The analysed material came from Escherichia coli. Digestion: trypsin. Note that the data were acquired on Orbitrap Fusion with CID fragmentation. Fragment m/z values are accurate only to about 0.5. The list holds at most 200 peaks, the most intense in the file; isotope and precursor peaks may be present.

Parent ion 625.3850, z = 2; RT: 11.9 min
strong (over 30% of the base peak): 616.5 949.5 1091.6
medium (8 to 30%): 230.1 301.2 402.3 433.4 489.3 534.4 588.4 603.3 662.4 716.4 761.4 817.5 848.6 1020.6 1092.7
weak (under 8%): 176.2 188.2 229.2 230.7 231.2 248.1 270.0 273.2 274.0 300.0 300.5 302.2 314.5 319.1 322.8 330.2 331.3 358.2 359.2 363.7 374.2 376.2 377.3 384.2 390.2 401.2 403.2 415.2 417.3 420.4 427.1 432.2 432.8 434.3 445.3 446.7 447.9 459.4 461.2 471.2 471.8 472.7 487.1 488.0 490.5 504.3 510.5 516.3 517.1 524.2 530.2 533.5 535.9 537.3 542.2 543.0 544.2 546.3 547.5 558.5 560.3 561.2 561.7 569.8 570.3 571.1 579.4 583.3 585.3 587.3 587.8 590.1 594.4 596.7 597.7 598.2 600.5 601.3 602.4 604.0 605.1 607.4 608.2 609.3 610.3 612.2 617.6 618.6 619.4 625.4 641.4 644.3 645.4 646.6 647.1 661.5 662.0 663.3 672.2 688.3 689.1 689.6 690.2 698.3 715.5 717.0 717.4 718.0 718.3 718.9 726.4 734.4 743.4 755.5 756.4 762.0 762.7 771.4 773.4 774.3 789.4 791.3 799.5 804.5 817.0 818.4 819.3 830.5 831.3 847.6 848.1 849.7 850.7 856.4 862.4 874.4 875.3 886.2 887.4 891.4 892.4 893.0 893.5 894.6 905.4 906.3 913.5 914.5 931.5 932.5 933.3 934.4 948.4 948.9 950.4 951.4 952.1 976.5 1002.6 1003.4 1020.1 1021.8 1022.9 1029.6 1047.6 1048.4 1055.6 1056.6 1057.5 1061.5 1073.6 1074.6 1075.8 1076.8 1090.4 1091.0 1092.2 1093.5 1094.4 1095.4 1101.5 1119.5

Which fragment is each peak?
273.2 → a1+
301.2 → b1+
358.2 → y1-H2O+
359.2 → y1-H2O+ M+1
374.2 → a2+
376.2 → y1+
377.3 → y1+ M+1
402.3 → b2+
403.2 → b2+ M+1
433.4 → y2+
434.3 → y2+ M+1
471.2 → b3-H2O+
489.3 → b3+
534.4 → y3+
560.3 → a4+
570.3 → b4-H2O+
588.4 → b4+
616.5 → precursor-H2O++
644.3 → y4-H2O+
645.4 → y4-NH3+
662.4 → y4+
663.3 → y4+ M+1
688.3 → a5+
716.4 → b5+
761.4 → y5+
817.5 → b6+
818.4 → b6+ M+1
848.6 → y6+
849.7 → y6+ M+1
874.4 → b7+
875.3 → b7+ M+1
949.5 → y7+
950.4 → y7+ M+1

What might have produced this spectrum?
[TMT6plex]-ATSVQTGK[TMT6plex] [99%]